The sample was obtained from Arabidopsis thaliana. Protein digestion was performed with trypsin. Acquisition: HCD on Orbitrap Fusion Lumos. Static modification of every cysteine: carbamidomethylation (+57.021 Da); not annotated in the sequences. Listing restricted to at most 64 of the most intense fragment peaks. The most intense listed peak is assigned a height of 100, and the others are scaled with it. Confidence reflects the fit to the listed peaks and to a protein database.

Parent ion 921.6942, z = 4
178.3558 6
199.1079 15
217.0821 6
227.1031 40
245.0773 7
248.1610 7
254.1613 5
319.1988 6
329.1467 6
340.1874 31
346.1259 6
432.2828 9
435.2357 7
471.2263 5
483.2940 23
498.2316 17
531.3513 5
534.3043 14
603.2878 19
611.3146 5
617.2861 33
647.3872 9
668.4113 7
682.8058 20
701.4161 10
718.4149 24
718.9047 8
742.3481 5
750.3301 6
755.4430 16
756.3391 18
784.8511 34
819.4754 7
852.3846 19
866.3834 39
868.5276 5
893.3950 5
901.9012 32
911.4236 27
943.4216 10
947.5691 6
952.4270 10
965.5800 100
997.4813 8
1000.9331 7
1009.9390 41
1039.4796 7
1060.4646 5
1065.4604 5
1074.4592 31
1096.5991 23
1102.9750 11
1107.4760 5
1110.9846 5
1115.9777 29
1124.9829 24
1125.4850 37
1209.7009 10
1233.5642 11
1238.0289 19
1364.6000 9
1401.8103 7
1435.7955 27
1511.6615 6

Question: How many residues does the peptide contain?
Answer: 34 residues.

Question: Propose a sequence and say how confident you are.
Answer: RPEDIGAGDQGHMFGYATDETPELMPLSHVLATK, confident

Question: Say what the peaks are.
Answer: 199.1079 [int(TP)], 217.0821 [int(TD)], 227.1031 [int(PE)], 245.0773 [int(ED)], 248.1610 [y2], 254.1613 [b2], 319.1988 [y3], 340.1874 [int(PEL)], 346.1259 [int(TDE)], 432.2828 [y4], 435.2357 [int(PLSH)], 471.2263 [int(PELM)], 483.2940 [y9^2], 498.2316 [b4], 531.3513 [y5], 534.3043 [int(PLSHV)], 611.3146 [b5], 617.2861 [b12^2], 647.3872 [int(PLSHVL)], 668.4113 [y6], 682.8058 [b13^2], 750.3301 [b21^3], 755.4430 [y7], 756.3391 [b14^2], 784.8511 [b15^2], 866.3834 [b16^2], 868.5276 [y8], 901.9012 [b17^2], 911.4236 [b9], 943.4216 [b18-18^2], 947.5691 [y9-18], 952.4270 [b18^2], 965.5800 [y9], 1000.9331 [b19-18^2], 1009.9390 [b19^2], 1039.4796 [b10], 1065.4604 [b20-18^2], 1074.4592 [b20^2], 1115.9777 [b21-18^2], 1124.9829 [b21^2], 1125.4850 [b21^2 isotope], 1209.7009 [y11], 1233.5642 [b12], 1238.0289 [b23^2], 1364.6000 [b13], 1435.7955 [y13], 1511.6615 [b14]